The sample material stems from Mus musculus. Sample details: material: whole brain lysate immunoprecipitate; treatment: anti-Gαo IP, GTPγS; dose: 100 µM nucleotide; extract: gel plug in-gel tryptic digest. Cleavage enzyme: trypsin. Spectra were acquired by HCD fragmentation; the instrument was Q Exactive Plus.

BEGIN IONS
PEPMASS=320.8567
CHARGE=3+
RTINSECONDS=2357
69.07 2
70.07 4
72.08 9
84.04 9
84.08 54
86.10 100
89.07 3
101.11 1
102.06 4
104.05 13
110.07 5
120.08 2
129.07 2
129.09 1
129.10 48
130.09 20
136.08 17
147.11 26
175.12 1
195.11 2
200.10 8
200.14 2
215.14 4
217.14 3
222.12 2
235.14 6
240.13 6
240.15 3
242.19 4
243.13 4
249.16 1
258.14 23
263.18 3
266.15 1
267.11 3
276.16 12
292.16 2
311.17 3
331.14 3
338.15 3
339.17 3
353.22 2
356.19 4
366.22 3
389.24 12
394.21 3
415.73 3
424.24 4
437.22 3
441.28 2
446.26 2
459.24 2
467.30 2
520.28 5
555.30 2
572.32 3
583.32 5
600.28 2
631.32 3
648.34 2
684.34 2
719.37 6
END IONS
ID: LKAQMIEK (secure, 99%)
Modifications: none
Theoretical neutral mass: 959.5474 Da
Precursor mass error: +0.9 ppm
Intensity explained: 77%
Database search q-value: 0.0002
Taxon: Mus musculus
Precursor neutral mass: 959.548 Da
Residues the ladder does not order: none
What each peak is:
147.11	y1
276.16	y2
389.24	y3
520.28	y4
648.34	y5
719.37	y6
424.24	y7^2
242.19	b2
441.28	b4
572.32	b5
129.10	y1-H2O
130.09	y1-NH3
258.14	y2-H2O
631.32	y5-NH3
415.73	y7-NH3^2
555.30	b5-NH3
200.10	internal AQ
200.14	internal KA
215.14	internal IE-CO
243.13	internal IE
331.14	internal AQM
459.24	internal KAQM
84.04	imm E-H2O
84.08	imm K-NH3
86.10	imm L/I
101.11	imm K
102.06	imm E
104.05	imm M